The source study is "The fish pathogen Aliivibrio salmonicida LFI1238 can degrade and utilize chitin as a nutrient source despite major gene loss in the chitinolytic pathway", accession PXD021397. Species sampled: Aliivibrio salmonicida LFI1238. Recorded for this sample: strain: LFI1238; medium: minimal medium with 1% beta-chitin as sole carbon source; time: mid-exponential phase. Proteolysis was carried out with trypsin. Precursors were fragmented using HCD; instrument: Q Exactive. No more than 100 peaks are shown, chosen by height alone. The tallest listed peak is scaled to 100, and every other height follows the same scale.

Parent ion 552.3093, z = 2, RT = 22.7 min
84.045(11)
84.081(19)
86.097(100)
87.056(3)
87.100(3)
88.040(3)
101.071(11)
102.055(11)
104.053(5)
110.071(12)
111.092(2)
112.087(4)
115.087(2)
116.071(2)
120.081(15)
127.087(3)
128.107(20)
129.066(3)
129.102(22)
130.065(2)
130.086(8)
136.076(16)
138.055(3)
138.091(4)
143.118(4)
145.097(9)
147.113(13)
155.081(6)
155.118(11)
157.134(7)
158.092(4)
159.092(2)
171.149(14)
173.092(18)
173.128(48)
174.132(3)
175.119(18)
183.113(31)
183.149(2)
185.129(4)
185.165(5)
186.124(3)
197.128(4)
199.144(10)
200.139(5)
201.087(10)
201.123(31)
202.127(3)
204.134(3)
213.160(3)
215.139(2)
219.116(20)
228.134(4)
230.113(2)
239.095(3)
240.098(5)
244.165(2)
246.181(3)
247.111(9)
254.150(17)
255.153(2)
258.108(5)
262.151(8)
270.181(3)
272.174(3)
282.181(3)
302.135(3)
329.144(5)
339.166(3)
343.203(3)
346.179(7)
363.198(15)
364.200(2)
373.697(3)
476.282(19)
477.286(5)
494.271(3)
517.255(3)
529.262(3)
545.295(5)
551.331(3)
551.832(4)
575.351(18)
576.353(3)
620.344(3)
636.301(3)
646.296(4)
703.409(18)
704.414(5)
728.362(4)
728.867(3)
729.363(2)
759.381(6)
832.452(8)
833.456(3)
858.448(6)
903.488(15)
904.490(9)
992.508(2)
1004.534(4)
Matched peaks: {"175.119": "y1 +R", "262.151": "y2 +S", "363.198": "y3 +T", "476.282": "y4 +L", "575.351": "y5 +V", "703.409": "y6 +Q", "832.452": "y7 +E", "903.488": "y8 +A", "1004.534": "y9 +T", "201.123": "b2 +VT", "529.262": "b5 +AEQ", "158.092": "y1-NH3", "343.203": "y6-H2O^2", "183.113": "b2-H2O", "254.150": "b3-H2O", "173.128": "a2", "244.165": "a3", "145.097": "internal TA-CO", "155.081": "internal TA-H2O", "173.092": "internal TA", "185.165": "internal VL-CO", "197.128": "internal LT-H2O", "200.139": "internal QV-CO", "201.087": "internal AE", "213.160": "internal VL", "215.139": "internal LT", "228.134": "internal QV", "230.113": "internal EQ-CO", "240.098": "internal EQ-H2O", "258.108": "internal EQ", "302.135": "internal TAE", "329.144": "internal AEQ", "84.045": "imm E-H2O", "86.097": "imm L/I", "101.071": "imm Q", "102.055": "imm E", "112.087": "imm R-NH3", "87.100": "imm L/I isotope", "174.132": "a2 isotope", "202.127": "b2 isotope", "255.153": "b3-H2O isotope", "364.200": "y3 isotope", "477.286": "y4 isotope", "576.353": "y5 isotope", "704.414": "y6 isotope", "833.456": "y7 isotope", "904.490": "y8 isotope"}
Assignment: VTAEQVLTSR - almost certain
PTMs: none
Formula: C46H82N14O17
Calculated mass: 1102.5982 Da
Precursor mass error: +5.3 ppm
Share of listed intensity explained: 61%
Source protein: Histidinol-phosphate aminotransferase (hisC, B6EJ89)
Location: 68-77
Measured neutral mass: 1102.604 Da